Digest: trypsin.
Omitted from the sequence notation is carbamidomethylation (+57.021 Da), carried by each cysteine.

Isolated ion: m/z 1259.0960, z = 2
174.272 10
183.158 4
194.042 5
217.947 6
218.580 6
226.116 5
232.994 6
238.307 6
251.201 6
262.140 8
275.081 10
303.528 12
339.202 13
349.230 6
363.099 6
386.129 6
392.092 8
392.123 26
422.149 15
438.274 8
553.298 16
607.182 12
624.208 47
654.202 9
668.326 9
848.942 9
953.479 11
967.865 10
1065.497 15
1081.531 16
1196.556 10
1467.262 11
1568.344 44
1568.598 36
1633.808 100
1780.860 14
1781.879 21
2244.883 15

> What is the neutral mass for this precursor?
It comes to 2516.177 Da, via (m/z − 1.00728) × 2.

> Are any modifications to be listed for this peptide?
No.

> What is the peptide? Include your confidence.
* SDCNFIFPIQVDQWVDKYDK | 99%

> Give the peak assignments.
262.140 is y2 +DK | 553.298 is y4 +KY | 668.326 is y5 +D | 953.479 is y7 +WV | 1081.531 is y8 +Q | 1196.556 is y9 +D | 1633.808 is y13 | 363.099 is b3 +SDC | 624.208 is b5 +NF | 607.182 is b5-NH3 | 275.081 is int CN | 339.202 is int PIQ | 422.149 is int CNF | 438.274 is int PIQV

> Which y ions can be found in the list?
y2, y4, y5, y7, y8, y9 and y13.

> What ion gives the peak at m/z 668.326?
It is y5 at m/z 668.326: the last 5 residues (DKYDK), charge 1+.

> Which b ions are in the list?
b3 and b5.

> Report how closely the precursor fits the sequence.
The error is +3.7 ppm, given a calculated m/z of 1259.0914.